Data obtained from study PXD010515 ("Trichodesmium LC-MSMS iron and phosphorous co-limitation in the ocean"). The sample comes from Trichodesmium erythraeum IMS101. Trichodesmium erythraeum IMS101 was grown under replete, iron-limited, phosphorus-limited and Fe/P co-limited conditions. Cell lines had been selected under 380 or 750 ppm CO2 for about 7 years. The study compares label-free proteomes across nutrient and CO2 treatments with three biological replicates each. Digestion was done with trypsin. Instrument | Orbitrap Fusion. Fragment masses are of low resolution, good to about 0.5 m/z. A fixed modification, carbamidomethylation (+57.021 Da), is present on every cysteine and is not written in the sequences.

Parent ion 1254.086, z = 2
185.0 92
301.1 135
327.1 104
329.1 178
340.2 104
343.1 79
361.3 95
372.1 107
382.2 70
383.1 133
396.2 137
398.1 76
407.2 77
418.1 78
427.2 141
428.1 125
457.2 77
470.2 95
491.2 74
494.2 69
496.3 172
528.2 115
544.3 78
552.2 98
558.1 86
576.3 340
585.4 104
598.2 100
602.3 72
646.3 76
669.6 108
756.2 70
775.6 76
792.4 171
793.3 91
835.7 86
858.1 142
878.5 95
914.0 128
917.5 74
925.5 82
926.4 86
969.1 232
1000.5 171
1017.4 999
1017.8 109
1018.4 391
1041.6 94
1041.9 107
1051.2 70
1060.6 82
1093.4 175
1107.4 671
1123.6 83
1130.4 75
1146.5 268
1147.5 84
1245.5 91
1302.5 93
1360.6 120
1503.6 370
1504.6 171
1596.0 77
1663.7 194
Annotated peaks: 361.3 (y2+ +WR), 576.3 (y4+ +TN), 792.4 (y6+ +SE), 1017.4 (y8+ +PQ), 1146.5 (y9+ +E), 1302.5 (y11+ +GV), 1503.6 (y14+ +GSG), 1663.7 (y15+ +C), 598.2 (b7+), 343.1 (y2-H2O+), 457.2 (y3-H2O+), 1000.5 (y8-NH3+), 1130.4 (b12-H2O+), 185.0 (a2+), 793.3 (y6+ M+1), 1147.5 (y9+ M+1), 1504.6 (y14+ M+1)
Assignment: VLDGGVGVFCGSGGVEPQSETNWR - 90%
PTMs: only the fixed ones; Formula: C107H163N31O37S; Calculated monoisotopic mass: 2506.1547 Da; Share of listed intensity explained: 38%; Bonds covered: 9 of 23; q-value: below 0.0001; Species: Trichodesmium erythraeum; Measured neutral mass: 2506.157 Da